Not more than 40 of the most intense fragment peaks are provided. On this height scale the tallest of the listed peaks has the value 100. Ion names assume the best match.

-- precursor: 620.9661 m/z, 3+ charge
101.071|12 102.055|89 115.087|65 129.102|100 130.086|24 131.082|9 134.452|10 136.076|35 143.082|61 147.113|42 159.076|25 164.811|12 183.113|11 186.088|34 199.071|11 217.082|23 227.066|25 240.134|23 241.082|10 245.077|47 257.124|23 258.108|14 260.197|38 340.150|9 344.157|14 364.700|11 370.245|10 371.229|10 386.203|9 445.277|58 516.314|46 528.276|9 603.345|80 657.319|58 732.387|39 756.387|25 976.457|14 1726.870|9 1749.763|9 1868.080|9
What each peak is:
- 147.113: y1
- 260.197: y2
- 445.277: y4
- 516.314: y5
- 603.345: y6
- 732.387: y7
- 976.457: y9
- 143.082: b2
- 528.276: b5
- 657.319: b6
- 756.387: b7
- 129.102: y1-18
- 130.086: y1-17
- 370.245: y3-18
- 371.229: y3-17
- 115.087: a2
- 131.082: int. SA-28
- 159.076: int. SA
- 186.088: int. GQ
- 199.071: int. ES-18
- 217.082: int. ES
- 227.066: int. ED-18
- 245.077: int. ED
- 257.124: int. AGQ
- 258.108: int. QE
- 344.157: int. SAGQ
- 386.203: int. EKQ
- 101.071: imm Q
- 102.055: imm E
Best candidate: AAEKQEVEDEESAGQLK
Posterior probability: 0.99
PTMs: none; Molecular formula: C76H125N21O33; Theoretical neutral mass: 1859.8749 Da; Bonds covered: 11 of 16; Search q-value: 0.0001; From protein: Nesprin-2 (Syne2, Q6ZWQ0); Species: Mus musculus; Neutral mass: 1859.876 Da; Order taken from the database: E3-Q5, D9-E10, G14-Q15

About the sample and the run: Sample origin: Mus musculus. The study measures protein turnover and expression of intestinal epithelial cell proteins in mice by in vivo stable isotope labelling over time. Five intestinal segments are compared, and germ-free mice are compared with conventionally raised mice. Sample conditions: fraction: SAX fraction pH 3. The enzyme used for digestion was trypsin. The fragmentation method was HCD.